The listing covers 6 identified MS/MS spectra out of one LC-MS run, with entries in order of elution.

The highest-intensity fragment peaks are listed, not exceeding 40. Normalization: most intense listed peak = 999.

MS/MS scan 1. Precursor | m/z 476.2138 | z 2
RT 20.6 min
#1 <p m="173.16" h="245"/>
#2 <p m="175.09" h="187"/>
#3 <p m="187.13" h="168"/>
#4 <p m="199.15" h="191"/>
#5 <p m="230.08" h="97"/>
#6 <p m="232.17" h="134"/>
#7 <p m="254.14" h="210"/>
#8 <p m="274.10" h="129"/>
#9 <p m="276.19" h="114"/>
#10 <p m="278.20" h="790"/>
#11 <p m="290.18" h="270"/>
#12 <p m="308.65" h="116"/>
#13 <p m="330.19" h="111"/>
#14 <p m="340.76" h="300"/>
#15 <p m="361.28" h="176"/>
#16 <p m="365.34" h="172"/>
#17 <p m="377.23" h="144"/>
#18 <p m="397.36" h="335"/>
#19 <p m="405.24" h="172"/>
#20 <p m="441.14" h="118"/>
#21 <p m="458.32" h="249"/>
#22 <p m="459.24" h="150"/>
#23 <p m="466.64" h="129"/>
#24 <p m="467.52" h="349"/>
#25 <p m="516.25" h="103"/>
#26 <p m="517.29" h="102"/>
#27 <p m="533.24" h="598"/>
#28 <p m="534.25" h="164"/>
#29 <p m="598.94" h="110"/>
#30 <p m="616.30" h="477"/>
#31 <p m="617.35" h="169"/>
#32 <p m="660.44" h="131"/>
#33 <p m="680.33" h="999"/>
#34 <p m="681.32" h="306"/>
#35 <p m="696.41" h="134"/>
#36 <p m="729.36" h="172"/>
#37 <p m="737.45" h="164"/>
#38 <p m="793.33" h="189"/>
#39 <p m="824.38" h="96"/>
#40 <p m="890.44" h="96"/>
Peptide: ASIM(ox)QDDR (confidence 0.99)
Calculated monoisotopic mass: 950.4127 Da
Identified fragments:
175.09 y1
290.18 y2
405.24 y3
533.24 y4
680.33 y5
340.76 y5(2+)
793.33 y6
397.36 y6(2+)
516.25 y4-NH3
254.14 b3-H2O
467.52 prec-H2O(2+)
534.25 y4 iso1
681.32 y5 iso1

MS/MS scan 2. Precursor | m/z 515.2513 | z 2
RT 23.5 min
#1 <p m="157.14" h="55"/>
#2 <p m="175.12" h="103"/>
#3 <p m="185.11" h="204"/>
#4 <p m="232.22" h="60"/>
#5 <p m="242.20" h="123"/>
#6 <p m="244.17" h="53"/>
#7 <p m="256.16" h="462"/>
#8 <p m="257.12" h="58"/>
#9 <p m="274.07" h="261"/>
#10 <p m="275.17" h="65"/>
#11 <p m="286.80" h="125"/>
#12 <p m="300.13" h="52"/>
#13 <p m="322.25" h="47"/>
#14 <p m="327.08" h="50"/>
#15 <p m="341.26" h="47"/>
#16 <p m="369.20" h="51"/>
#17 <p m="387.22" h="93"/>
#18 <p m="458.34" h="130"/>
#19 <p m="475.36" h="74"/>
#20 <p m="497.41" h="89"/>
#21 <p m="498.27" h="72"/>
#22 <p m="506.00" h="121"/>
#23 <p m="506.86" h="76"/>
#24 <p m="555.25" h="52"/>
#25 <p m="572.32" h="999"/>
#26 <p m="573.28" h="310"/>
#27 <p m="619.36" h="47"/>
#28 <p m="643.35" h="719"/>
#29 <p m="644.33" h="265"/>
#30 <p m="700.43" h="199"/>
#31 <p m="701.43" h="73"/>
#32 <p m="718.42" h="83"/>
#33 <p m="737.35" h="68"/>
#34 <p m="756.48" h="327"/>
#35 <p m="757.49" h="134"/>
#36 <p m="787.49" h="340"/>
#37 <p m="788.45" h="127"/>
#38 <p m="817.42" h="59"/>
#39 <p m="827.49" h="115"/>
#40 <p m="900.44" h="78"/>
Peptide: DSALAPNEGR (confidence 0.99)
Calculated monoisotopic mass: 1028.4887 Da
Identified fragments:
232.22 y2
475.36 y4
572.32 y5
286.80 y5(2+)
643.35 y6
322.25 y6(2+)
756.48 y7
827.49 y8
274.07 b3
387.22 b4
458.34 b5
157.14 y1-H2O
185.11 b2-H2O
256.16 b3-H2O
369.20 b4-H2O
175.12 y1 or a2
573.28 y5 iso1
644.33 y6 iso1
757.49 y7 iso1

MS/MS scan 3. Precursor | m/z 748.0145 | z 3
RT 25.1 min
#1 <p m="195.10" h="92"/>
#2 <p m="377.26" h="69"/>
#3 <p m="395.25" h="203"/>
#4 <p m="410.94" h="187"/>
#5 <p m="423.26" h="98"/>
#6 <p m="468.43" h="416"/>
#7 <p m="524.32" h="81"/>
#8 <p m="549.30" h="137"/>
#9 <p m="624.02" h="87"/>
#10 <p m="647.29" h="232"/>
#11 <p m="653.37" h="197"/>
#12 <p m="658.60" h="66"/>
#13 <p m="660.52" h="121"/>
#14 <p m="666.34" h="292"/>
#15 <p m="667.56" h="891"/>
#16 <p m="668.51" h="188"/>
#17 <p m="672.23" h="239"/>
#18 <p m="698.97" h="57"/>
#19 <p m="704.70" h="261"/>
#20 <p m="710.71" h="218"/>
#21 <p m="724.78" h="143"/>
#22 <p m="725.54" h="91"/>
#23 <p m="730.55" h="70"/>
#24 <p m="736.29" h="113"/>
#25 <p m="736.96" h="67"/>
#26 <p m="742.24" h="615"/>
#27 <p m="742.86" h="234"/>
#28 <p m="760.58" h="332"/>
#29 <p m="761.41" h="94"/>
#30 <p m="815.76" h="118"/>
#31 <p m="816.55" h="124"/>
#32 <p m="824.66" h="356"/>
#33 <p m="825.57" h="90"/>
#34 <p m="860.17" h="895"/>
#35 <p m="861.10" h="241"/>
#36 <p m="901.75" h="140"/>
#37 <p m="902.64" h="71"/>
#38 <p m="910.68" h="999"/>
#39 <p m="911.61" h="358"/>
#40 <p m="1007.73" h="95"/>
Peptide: IDGHTAQADSPVDDRDLSSSR (confidence 0.99)
Calculated monoisotopic mass: 2241.0258 Da
Identified fragments:
549.30 y5
410.94 y7(2+)
468.43 y8(2+)
624.02 y11(2+)
667.56 y12(2+)
724.78 y13(2+)
760.58 y14(2+)
824.66 y15(2+)
860.17 y16(2+)
910.68 y17(2+)
653.37 y18(3+)
1007.73 y19(2+)
672.23 y19(3+)
710.71 y20(3+)
423.26 b4
524.32 b5
658.60 y12-H2O(2+)
395.25 a4
647.29 y6-NH3 or y18-H2O(3+)
742.24 prec-H2O(3+)

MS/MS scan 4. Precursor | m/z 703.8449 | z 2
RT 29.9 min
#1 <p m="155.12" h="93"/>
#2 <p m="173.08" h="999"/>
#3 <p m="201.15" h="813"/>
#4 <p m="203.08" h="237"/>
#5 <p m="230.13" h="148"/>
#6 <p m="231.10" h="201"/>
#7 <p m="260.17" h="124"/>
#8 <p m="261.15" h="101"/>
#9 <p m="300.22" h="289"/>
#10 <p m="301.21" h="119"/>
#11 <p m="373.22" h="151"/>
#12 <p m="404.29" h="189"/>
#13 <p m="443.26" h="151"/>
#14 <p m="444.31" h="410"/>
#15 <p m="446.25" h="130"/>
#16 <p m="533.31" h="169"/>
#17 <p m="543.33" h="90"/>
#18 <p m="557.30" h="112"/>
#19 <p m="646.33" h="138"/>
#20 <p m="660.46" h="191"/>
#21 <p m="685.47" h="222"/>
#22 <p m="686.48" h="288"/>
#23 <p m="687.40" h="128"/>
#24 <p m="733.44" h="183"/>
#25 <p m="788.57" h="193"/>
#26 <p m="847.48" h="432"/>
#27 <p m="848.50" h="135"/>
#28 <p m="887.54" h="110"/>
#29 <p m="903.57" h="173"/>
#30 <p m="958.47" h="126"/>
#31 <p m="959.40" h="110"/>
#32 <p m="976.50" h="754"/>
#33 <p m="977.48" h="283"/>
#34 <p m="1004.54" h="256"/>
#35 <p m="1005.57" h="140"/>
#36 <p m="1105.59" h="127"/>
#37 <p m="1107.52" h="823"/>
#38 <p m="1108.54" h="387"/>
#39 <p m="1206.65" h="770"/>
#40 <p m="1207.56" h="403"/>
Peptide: TVVMENSLEDAAK (confidence 0.99)
Calculated monoisotopic mass: 1405.6759 Da
Identified fragments:
404.29 y4
533.31 y5
646.33 y6
733.44 y7
847.48 y8
976.50 y9
1107.52 y10
1206.65 y11
201.15 b2
300.22 b3
958.47 y9-H2O
543.33 b5-NH3
173.08 a2
848.50 y8 iso1
977.48 y9 iso1
1108.54 y10 iso1
1207.56 y11 iso1

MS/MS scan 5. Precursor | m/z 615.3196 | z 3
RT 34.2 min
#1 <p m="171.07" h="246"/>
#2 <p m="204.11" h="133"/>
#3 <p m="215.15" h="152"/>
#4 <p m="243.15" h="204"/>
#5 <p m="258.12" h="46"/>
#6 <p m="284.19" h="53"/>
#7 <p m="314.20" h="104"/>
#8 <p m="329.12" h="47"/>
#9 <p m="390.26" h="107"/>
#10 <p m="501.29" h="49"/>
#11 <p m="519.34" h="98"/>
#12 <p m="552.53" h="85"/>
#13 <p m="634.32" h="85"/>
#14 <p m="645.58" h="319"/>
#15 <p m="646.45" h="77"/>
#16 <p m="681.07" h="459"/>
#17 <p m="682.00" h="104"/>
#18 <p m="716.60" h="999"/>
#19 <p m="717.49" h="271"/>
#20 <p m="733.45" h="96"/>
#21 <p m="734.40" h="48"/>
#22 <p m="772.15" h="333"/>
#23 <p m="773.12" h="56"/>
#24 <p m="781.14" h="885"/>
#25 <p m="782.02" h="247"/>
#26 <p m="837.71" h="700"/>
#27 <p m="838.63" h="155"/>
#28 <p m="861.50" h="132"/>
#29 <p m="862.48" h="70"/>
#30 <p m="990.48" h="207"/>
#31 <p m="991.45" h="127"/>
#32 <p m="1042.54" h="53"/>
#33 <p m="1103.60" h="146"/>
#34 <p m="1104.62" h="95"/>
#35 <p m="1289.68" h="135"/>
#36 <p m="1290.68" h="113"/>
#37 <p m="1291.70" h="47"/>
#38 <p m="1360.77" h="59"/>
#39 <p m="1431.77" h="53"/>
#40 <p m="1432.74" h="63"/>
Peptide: AVIEAAGEIEKVDEWGK (confidence 0.99)
Calculated monoisotopic mass: 1842.9363 Da
Identified fragments:
204.11 y2
390.26 y3
519.34 y4
634.32 y5
733.45 y6
861.50 y7
990.48 y8
1103.60 y9
552.53 y9(2+)
1289.68 y11
645.58 y11(2+)
1360.77 y12
681.07 y12(2+)
1431.77 y13
716.60 y13(2+)
781.14 y14(2+)
837.71 y15(2+)
171.07 b2
284.19 b3
501.29 y4-H2O
772.15 y14-H2O(2+)
734.40 y6 iso1
862.48 y7 iso1
991.45 y8 iso1
1104.62 y9 iso1
1290.68 y11 iso1

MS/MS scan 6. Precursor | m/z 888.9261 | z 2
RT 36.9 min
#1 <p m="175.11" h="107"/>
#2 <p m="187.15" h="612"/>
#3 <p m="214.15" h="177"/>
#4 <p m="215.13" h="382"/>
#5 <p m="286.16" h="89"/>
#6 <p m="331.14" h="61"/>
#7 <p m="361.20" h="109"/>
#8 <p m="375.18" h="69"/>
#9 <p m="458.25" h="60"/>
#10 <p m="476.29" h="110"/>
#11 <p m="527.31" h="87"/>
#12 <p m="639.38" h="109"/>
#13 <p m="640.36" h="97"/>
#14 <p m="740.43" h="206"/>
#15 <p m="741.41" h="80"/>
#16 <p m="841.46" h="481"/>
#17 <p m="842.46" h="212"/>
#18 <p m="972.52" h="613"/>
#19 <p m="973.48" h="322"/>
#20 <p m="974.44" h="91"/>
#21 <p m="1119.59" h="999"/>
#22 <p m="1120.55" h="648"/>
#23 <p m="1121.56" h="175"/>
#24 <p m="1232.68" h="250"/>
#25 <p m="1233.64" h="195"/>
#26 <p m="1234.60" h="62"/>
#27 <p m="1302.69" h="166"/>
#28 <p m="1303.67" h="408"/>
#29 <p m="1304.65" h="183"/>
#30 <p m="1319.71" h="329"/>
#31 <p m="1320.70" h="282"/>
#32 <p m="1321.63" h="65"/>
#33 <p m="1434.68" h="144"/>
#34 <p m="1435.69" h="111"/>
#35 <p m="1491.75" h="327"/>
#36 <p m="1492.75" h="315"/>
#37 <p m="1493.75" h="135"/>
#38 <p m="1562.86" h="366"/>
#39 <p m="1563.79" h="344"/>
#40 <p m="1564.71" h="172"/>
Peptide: TLAGDSLFMTTYTAER (confidence 0.99)
Calculated monoisotopic mass: 1775.8400 Da
Identified fragments:
175.11 y1
375.18 y3
476.29 y4
639.38 y5
740.43 y6
841.46 y7
972.52 y8
1119.59 y9
1232.68 y10
1319.71 y11
1434.68 y12
1491.75 y13
1562.86 y14
215.13 b2
286.16 b3
1302.69 y11-NH3
527.31 b6-H2O
187.15 a2
741.41 y6 iso1
842.46 y7 iso1
973.48 y8 iso1
1120.55 y9 iso1
1233.64 y10 iso1
1320.70 y11 iso1
1435.69 y12 iso1
1492.75 y13 iso1
1563.79 y14 iso1

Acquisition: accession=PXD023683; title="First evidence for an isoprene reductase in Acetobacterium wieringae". Sample conditions: organism: enrichment culture (Acetobacterium wieringae and Comamonas sp.); material: cells; medium: H2/bicarbonate minimal medium; treatment: no isoprene; time: 10 days. The enzyme used for digestion was trypsin. MS2 spectra: HCD, acquired on Orbitrap Fusion Lumos. Fragments were measured at unit resolution, so match them within 0.5 m/z.